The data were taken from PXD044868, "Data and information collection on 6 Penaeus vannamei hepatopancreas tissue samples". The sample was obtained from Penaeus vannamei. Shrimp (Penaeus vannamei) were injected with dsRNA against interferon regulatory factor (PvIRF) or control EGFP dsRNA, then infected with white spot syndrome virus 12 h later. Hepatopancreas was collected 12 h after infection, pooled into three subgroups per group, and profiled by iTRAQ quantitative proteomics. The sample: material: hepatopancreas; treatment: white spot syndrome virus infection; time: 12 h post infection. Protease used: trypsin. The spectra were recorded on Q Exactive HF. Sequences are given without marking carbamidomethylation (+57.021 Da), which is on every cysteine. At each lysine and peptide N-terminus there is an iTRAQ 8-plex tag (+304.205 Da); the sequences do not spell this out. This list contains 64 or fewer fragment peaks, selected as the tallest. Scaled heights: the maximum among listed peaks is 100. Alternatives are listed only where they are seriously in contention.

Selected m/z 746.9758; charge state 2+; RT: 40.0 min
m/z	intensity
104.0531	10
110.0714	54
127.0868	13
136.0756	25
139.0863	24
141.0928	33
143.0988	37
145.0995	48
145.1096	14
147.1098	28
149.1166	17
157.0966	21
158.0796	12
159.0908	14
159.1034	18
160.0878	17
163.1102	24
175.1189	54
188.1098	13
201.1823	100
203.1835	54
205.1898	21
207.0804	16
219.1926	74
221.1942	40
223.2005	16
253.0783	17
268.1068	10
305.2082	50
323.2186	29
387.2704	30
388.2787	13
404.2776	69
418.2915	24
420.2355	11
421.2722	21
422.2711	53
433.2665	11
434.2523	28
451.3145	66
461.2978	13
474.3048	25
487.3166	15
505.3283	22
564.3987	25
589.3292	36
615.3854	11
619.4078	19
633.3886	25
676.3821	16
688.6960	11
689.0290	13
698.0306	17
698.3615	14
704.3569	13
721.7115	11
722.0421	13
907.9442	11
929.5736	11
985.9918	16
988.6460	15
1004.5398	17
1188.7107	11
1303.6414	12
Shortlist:
- VTPIVDIK [0.40]
Observed mass: 1491.937 Da
What each peak is:
404.28,b1
451.31,y1
487.32,b2-H2O
505.33,b2
564.40,y2
929.57,b6
988.65,y6